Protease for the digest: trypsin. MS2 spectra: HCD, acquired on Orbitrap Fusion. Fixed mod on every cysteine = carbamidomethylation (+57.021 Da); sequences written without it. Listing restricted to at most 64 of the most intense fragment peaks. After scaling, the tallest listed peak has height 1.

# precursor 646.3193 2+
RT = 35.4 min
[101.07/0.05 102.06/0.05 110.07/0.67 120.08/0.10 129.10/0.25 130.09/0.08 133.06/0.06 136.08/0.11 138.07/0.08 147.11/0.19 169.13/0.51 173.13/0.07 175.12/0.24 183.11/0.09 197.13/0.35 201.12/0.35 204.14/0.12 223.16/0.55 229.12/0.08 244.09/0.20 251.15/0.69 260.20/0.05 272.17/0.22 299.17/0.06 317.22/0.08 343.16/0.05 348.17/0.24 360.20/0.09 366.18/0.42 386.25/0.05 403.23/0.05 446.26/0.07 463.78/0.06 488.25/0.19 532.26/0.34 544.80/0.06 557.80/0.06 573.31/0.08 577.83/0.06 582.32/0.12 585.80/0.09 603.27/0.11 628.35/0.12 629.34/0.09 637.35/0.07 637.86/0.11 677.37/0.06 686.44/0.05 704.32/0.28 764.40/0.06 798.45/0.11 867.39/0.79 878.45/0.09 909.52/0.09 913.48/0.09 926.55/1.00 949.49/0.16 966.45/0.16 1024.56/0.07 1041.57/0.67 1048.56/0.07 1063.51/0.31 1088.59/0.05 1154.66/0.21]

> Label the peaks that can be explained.
m/z 175.12: y1
m/z 272.17: y2
m/z 488.25: y4
m/z 603.27: y5
m/z 704.32: y6
m/z 867.39: y7
m/z 966.45: y8
m/z 1063.51: y9
m/z 532.26: y9++
m/z 229.12: b2
m/z 102.06: a1
m/z 201.12: a2
m/z 360.20: internal PVY
m/z 136.08: Imm-Y

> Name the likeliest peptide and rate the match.
EVPVYTDSEPR (prob. 99%)
Likely co-fragmented peptide: HLDPIRENLGK, 2+, precursor 646.36. Ions: y1 147.11, y2 204.14, b2 251.15, y3 317.22, b3 366.18, y8 926.55, y9 1041.57, b9 1088.59, y10 1154.66